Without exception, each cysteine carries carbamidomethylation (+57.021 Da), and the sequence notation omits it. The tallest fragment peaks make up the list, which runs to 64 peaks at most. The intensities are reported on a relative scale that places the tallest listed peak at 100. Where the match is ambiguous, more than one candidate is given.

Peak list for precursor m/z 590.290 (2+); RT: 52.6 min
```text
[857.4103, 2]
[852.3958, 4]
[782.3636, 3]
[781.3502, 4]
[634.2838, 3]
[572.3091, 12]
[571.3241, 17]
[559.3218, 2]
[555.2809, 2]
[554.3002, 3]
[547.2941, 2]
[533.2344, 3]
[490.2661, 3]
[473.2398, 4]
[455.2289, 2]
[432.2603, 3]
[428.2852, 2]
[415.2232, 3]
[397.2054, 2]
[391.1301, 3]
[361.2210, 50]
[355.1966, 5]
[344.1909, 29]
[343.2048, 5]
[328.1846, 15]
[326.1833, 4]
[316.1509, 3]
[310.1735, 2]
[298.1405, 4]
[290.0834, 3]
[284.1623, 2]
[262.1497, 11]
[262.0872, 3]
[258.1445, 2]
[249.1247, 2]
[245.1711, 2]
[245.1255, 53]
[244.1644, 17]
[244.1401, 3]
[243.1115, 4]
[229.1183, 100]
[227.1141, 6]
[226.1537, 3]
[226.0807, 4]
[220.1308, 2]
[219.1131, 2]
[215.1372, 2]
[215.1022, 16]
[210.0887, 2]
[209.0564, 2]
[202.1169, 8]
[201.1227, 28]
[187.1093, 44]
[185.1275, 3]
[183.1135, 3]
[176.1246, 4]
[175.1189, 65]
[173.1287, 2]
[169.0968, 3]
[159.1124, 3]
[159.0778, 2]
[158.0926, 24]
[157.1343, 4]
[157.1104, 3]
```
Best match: DVLAFTCEPK - confident
PTMs: only the fixed ones; Formula: C52H82N12O17S; Matched intensity: 18%; Backbone bonds with an ion: 6 of 9; Precursor neutral mass: 1178.565 Da; Residues whose order the peaks leave open: D1-V2, C7-E8, P9-K10
Marked peaks: 244.1644: y2+, 533.2344: y4+, 634.2838: y5+, 781.3502: y6+, 852.3958: y7+, 215.1022: b2+, 328.1846: b3+, 226.1537: y2-H2O+, 355.1966: y3-H2O+, 310.1735: b3-H2O+, 187.1093: a2+

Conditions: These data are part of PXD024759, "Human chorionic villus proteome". The biological material was derived from Homo sapiens. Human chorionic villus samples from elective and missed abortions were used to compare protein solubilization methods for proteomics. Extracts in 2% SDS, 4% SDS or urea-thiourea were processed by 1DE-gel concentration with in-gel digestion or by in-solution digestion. Recorded for this sample: material: chorionic villus. Peptides were produced with trypsin as the protease. The instrument used was Q Exactive.